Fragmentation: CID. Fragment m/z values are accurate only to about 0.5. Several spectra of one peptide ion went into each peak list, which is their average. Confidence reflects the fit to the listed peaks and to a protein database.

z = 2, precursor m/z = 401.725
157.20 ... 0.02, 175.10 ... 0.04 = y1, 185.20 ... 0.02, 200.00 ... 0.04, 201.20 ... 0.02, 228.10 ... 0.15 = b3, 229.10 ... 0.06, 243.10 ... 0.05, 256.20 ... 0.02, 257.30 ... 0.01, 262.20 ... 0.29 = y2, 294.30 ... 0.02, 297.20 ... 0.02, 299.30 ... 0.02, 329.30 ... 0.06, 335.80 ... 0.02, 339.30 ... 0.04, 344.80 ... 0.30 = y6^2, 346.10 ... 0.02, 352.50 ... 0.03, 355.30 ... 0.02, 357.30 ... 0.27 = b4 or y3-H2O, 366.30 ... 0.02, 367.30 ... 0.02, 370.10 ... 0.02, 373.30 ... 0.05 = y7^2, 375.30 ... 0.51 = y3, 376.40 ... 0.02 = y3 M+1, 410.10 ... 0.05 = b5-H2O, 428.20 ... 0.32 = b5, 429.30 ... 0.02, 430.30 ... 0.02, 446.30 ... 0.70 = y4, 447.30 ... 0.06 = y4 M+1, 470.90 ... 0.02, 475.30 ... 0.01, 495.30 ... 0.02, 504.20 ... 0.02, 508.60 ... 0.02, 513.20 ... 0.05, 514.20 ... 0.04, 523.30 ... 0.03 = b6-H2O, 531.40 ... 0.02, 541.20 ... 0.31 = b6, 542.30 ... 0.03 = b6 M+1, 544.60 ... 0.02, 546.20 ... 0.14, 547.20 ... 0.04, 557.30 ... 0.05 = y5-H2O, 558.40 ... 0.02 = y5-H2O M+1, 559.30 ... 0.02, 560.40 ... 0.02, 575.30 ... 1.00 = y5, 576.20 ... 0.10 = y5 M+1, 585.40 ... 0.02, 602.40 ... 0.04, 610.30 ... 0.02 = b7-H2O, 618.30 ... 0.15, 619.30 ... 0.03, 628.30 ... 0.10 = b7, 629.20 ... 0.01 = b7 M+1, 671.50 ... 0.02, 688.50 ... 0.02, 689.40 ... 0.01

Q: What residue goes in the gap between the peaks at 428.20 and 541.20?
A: The residue matching the gap of 113.00 is leucine or isoleucine (L/I), residue mass 113.08.

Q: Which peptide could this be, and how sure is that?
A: GGIEAISR
Estimated confidence: 99%

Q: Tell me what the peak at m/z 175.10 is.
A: m/z 175.10 is assigned as y1, that is, the last residue (R), charge 1+.

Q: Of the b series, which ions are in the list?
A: b3, b5, b6 and b7.

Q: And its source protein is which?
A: UPF0056 inner membrane protein MarC (marC, P0AEY1), residues 188 to 195.

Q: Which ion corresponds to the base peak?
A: Assignment for m/z 575.30: y5, i.e. the last 5 residues (EAISR), charge 1+.